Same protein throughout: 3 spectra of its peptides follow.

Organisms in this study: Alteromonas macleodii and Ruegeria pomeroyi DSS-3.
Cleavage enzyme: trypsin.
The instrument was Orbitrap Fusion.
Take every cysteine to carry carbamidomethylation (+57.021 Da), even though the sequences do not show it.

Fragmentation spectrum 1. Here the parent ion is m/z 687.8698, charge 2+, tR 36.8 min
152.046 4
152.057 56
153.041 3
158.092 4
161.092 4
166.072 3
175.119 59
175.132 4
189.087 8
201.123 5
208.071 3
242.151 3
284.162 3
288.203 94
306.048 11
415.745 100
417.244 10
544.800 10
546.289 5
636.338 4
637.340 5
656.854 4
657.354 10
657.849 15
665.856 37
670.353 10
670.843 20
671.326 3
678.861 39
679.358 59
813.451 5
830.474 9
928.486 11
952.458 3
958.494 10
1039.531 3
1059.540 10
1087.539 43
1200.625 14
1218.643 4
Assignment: TSLQDKREELR (near certain, 99%)
Labelled peaks:
- y1, 175.119
- y2, 288.203
- y3, 417.244
- y4, 546.289
- y6, 830.474
- y6 2+, 415.745
- y10 2+, 637.340
- b2, 189.087
- b8, 958.494
- b9, 1087.539
- b10, 1200.625
- y1-NH3, 158.092
- y6-NH3, 813.451
- y7-NH3, 928.486
- b3-H2O, 284.162
- a2, 161.092
- a9, 1059.540
- p-H2O 2+, 678.861
- p-NH3 2+, 679.358
- int. SL, 201.123
- int. LQ, 242.151

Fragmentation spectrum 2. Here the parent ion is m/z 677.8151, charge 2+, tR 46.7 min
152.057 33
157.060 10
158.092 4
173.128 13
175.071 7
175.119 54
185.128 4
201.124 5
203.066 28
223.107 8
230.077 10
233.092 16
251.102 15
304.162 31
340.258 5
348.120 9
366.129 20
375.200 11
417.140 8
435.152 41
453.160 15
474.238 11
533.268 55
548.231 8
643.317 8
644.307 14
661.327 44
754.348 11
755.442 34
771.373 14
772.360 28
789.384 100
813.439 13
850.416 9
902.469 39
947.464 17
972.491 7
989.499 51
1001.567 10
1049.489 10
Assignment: SDYSIQQGTAER (near certain, 99%)
Labelled peaks:
- y1, 175.119
- y2, 304.162
- y3, 375.200
- y5, 533.268
- y6, 661.327
- y7, 789.384
- y8, 902.469
- y9, 989.499
- b2, 203.066
- b3, 366.129
- b4, 453.160
- y1-NH3, 158.092
- y6-H2O, 643.317
- y7-H2O, 771.373
- y7-NH3, 772.360
- b3-H2O, 348.120
- b4-H2O, 435.152
- b5-H2O, 548.231
- a2, 175.071
- int. SI-CO, 173.128
- int. SI, 201.124
- int. YS-CO, 223.107
- int. YS-H2O, 233.092
- int. YS, 251.102

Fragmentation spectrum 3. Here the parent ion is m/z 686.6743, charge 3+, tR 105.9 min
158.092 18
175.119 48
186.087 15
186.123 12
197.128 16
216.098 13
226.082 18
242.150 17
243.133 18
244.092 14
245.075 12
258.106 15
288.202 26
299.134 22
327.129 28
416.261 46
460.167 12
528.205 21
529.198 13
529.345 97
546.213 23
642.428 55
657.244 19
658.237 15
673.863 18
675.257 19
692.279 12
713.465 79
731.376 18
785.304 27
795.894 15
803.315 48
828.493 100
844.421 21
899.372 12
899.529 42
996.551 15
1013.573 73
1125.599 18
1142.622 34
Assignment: QSGASDEQLENADALLQLR (near certain, 99%)
Labelled peaks:
- y1, 175.119
- y2, 288.202
- y3, 416.261
- y4, 529.345
- y5, 642.428
- y6, 713.465
- y7, 828.493
- y8, 899.529
- y9, 1013.573
- y10, 1142.622
- b2, 216.098
- b6, 546.213
- b7, 675.257
- b8, 803.315
- y1-NH3, 158.092
- y9-NH3, 996.551
- b4-NH3, 327.129
- b6-H2O, 528.205
- b7-H2O, 657.244
- b8-H2O, 785.304
- b9-NH3, 899.372
- int. NA, 186.087
- int. EN-H2O, 226.082
- int. QL, 242.150
- int. LE, 243.133
- int. EN, 244.092
- int. DE, 245.075
- int. EQ, 258.106
- int. SDEQ, 460.167

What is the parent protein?
DUF2326 domain-containing protein (SPO1235, Q5LU23, Ruegeria pomeroyi).

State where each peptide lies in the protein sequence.
QSGASDEQLENADALLQLR (218-236), TSLQDKREELR (407-417), SDYSIQQGTAER (421-432).

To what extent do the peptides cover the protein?
The sequence coverage is 42 of 598 residues, equal to 7%.